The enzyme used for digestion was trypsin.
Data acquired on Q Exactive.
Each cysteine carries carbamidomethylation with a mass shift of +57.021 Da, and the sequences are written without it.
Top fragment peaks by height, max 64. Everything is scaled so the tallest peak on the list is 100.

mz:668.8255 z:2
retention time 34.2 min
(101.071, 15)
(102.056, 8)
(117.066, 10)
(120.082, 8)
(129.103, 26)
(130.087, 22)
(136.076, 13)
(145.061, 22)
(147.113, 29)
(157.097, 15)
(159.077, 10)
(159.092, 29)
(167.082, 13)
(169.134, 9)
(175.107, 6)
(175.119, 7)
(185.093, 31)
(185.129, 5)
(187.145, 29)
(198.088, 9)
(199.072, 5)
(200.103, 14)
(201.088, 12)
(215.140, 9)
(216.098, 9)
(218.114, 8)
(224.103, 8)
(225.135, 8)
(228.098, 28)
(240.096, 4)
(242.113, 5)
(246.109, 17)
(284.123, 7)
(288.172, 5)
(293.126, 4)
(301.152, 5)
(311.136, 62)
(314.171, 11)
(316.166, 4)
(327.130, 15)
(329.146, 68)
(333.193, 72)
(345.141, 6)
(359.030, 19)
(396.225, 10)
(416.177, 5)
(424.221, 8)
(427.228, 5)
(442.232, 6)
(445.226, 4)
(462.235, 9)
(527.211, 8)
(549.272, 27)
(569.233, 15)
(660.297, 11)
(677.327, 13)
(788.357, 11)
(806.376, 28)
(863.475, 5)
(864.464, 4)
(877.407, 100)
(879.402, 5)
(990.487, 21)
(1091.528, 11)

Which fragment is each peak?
[(101.071, "Q immonium"), (102.056, "E immonium"), (117.066, "a2"), (129.103, "y1-H2O"), (130.087, "y1-NH3"), (145.061, "b2"), (147.113, "y1"), (159.077, "internal GT"), (159.092, "W immonium"), (185.129, "internal IA"), (187.145, "internal TI-CO"), (198.088, "internal QS-H2O"), (201.088, "internal AE"), (215.140, "internal TI"), (216.098, "internal QS"), (218.114, "a3"), (228.098, "b3-H2O"), (246.109, "b3"), (314.171, "internal IAE"), (316.166, "y2-NH3"), (327.130, "internal EQS-H2O"), (329.146, "b4-H2O"), (333.193, "y2"), (345.141, "internal EQS"), (416.177, "internal AEQS"), (442.232, "b5-H2O"), (462.235, "y3"), (549.272, "y4"), (677.327, "y5"), (788.357, "y6-H2O"), (806.376, "y6"), (877.407, "y7"), (990.487, "y8"), (1091.528, "y9")]

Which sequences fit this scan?
  SGTTIAEQSEWK | 99%

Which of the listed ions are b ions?
b2 and b3.

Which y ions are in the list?
y1, y2, y3, y4, y5, y6, y7, y8 and y9.

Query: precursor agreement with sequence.
From the calculated m/z, 668.8226, an error of +4.3 ppm follows.

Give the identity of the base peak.
mz=877.407; ion=y7; description=the last 7 residues (AEQSEWK), charge 1+